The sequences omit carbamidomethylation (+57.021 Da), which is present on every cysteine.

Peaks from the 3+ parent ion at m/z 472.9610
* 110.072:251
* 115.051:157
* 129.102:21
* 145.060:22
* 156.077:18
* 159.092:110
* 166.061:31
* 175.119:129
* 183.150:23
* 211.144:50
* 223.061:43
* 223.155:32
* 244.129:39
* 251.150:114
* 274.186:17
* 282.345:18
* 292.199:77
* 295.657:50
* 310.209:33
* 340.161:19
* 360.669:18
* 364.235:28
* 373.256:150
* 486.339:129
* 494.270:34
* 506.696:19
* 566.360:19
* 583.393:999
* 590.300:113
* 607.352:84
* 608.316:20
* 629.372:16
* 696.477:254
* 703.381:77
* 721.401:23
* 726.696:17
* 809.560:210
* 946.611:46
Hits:
#1 GGSGVIHIIPLVVR - 99%
Formula: C65H113N19O16
Neutral mass: 1415.861 Da
Order not shown by the fragments: S3-H7
What each peak is: 175.119: y1 +R | 274.186: y2 +V | 373.256: y3 +V | 486.339: y4 +L | 583.393: y5 +P | 292.199: y5 2+ | 696.477: y6 +I | 809.560: y7 +I | 115.051: b2 +GG | 608.316: b7 | 721.401: b8 +I | 340.161: b5-H2O | 590.300: b7-H2O | 295.657: b7-H2O 2+ | 145.060: internal GS | 183.150: internal IP-CO | 211.144: internal IP | 223.155: internal IH-CO | 244.129: internal SGV | 251.150: internal IH | 364.235: internal IHI | 110.072: imm(H)

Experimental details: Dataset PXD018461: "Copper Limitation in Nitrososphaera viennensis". Species of origin: Nitrososphaera viennensis EN76. Experimental condition: strain: EN76; material: cells; treatment: copper limitation (TETA chelator); time: 13 days; extract: TRIzol protein extract. Protease for the digest: trypsin. Mass spectrometer used: Q Exactive Plus. Fragment peaks have been charge-reduced to 1+ wherever their charge could be determined.